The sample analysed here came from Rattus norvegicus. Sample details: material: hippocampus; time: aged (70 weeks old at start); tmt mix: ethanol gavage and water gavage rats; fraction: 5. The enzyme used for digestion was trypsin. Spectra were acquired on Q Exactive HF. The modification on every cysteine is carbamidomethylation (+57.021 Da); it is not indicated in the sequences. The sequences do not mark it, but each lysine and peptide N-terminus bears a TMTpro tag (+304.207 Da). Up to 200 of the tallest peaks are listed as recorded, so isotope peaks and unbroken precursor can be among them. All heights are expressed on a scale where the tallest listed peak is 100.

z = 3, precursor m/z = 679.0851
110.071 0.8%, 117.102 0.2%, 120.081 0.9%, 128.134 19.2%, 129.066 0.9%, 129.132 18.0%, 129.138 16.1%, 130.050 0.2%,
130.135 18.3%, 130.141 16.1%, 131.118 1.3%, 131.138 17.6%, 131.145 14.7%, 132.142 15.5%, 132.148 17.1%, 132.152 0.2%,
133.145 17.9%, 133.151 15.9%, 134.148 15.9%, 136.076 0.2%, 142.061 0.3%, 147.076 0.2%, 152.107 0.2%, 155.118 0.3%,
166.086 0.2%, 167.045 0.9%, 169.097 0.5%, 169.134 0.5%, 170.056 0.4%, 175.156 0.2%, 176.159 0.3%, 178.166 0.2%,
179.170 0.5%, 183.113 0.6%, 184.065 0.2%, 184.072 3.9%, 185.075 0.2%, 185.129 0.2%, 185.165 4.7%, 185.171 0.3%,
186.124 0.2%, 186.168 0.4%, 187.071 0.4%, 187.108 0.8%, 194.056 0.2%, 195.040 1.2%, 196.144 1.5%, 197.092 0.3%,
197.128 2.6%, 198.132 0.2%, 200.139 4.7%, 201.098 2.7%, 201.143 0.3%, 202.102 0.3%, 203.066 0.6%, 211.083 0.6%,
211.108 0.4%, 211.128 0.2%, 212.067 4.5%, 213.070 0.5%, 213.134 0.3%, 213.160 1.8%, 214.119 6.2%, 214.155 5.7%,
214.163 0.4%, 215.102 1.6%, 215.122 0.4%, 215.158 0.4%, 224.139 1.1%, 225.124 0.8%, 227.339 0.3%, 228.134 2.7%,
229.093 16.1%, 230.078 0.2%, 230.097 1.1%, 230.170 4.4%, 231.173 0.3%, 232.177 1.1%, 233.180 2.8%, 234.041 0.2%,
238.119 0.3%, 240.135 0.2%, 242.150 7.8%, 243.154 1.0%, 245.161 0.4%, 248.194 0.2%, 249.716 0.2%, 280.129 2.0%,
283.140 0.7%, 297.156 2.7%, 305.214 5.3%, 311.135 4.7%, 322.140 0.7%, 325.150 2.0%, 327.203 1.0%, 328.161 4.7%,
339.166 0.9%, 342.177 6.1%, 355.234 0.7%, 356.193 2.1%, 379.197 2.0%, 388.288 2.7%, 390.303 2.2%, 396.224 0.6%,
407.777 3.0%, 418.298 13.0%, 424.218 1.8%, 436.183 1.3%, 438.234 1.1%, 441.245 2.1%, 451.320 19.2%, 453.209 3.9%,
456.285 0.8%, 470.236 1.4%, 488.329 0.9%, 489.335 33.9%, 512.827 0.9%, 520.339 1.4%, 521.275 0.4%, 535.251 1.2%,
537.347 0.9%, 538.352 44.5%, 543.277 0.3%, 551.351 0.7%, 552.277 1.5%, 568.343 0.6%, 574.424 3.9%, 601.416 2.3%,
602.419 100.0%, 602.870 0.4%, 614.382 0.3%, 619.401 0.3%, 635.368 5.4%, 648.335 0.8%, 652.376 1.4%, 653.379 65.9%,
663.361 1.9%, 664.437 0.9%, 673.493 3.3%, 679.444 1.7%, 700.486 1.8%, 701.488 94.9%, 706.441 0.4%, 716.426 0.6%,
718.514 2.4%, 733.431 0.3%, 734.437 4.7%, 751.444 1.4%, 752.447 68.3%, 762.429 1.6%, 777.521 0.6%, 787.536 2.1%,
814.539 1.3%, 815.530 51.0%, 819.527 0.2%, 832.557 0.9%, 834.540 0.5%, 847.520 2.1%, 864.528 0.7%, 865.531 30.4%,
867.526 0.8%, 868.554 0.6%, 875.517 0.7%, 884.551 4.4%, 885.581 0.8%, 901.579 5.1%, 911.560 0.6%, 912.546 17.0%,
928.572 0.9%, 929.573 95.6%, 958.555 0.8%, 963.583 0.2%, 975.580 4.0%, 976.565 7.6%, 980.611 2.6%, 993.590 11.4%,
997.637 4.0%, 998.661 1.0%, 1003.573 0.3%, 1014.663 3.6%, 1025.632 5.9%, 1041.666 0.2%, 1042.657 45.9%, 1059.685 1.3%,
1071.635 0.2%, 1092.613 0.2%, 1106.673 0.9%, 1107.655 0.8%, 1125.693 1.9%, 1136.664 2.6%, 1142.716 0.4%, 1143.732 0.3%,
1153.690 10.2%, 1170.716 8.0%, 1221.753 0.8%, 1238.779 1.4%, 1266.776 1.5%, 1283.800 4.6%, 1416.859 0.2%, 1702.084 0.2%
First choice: LALVNNLQIVDSK
Match probability: 0.99
Also possible: none close
Mods: only the fixed ones; Calculated monoisotopic mass: 2034.2334 Da; Error: +0.0 ppm; Backbone bonds with an ion: 12 of 12; Species: Rattus norvegicus
Peak labels: 128.134 [reporter ion] | 129.132 [reporter ion] | 129.138 [reporter ion] | 130.135 [reporter ion] | 130.141 [reporter ion] | 131.138 [reporter ion] | 131.145 [reporter ion] | 132.142 [reporter ion] | 132.148 [reporter ion] | 132.152 [reporter ion] | 133.145 [reporter ion] | 133.151 [reporter ion] | 134.148 [reporter ion] | 185.129 [int(AL)] | 185.165 [int(LV-CO)] | 186.124 [int(VN-CO)] | 186.168 [int(LV-CO) M+1] | 187.108 [int(VD-CO)] | 200.139 [int(NL-CO)] | 201.098 [int(NN-CO)] | 201.143 [int(NL-CO) M+1] | 202.102 [int(NN-CO) M+1] | 203.066 [int(DS)] | 213.160 [int(LV)] | 214.119 [int(VN)] | 214.155 [int(LQ-CO)] | 214.163 [int(LV) M+1] | 215.102 [int(VD)] | 228.134 [int(NL)] | 229.093 [int(NN)] | 230.097 [int(NN) M+1] | 242.150 [int(LQ)] | 243.154 [int(LQ) M+1] | 305.214 [whole tag] | 327.203 [int(LVN)] | 328.161 [int(VNN)] | 342.177 [int(NNL)] | 355.234 [int(LQI)] | 356.193 [int(NLQ)] | 390.303 [a1] | 418.298 [b1] | 441.245 [int(LVNN)] | 451.320 [y1] | 470.236 [int(NNLQ)] | 489.335 [b2] | 520.339 [y2-H2O] | 538.352 [y2] | 574.424 [a3] | 602.419 [b3] | 635.368 [y3-H2O] | 653.379 [y3] | 673.493 [a4] | 701.488 [b4] | 734.437 [y4-H2O] | 752.447 [y4] | 787.536 [a5] | 815.530 [b5] | 847.520 [y5-H2O] | 865.531 [y5] | 901.579 [a6] | 911.560 [b6-H2O] | 912.546 [b6-NH3] | 929.573 [b6] | 975.580 [y6-H2O] | 976.565 [y6-NH3] | 993.590 [y6] | 1014.663 [a7] | 1025.632 [b7-NH3] | 1042.657 [b7] | 1106.673 [y7] | 1142.716 [a8] | 1153.690 [b8-NH3] | 1170.716 [b8] | 1266.776 [b9-NH3] | 1283.800 [b9]